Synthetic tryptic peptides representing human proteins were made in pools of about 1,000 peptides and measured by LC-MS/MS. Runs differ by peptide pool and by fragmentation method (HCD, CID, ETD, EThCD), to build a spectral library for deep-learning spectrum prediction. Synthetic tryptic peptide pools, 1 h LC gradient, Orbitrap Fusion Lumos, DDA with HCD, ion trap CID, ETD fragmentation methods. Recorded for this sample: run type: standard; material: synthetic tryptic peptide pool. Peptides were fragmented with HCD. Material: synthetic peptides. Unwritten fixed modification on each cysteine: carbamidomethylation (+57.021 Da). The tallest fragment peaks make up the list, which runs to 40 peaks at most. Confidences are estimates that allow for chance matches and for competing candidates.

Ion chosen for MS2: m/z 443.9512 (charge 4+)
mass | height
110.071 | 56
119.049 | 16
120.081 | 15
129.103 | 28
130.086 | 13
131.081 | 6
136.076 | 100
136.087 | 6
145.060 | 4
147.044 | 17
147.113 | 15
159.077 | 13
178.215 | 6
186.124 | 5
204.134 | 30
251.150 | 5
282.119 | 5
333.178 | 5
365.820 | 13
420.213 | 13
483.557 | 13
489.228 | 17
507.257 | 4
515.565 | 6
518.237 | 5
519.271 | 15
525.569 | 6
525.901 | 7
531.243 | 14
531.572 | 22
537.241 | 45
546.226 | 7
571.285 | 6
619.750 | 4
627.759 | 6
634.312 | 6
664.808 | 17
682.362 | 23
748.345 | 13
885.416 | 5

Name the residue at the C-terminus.
That is lysine (K).

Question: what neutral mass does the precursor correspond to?
The m/z less the proton mass (1.00728), all multiplied by 4, is 1771.776 Da.

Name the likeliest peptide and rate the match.
YGSHSEVQHNDVSEGK
ID confidence: almost certain, 99%
Other possibilities: none

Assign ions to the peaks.
mz,ion
147.11,y1
204.13,y2
333.18,y3
420.21,y4
519.27,y5
634.31,y6
748.35,y7
885.42,y8
664.81,y12(2+)
489.23,y13(3+)
518.24,y14(3+)
537.24,y15(3+)
627.76,b11(2+)
129.10,y1-H2O
130.09,y1-NH3
186.12,y2-H2O
145.06,int(GS)
282.12,int(GSH)
110.07,imm(H)
136.08,imm(Y)

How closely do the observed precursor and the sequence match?
Against the calculated m/z of 443.9513, the error is -0.3 ppm.

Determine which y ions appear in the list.
y1, y2, y3, y4, y5, y6, y7, y8, y12, y13, y14 and y15.

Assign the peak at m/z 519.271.
The ion at m/z 519.271 is y5, corresponding to the last 5 residues (VSEGK), charge 1+.

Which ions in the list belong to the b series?
b11.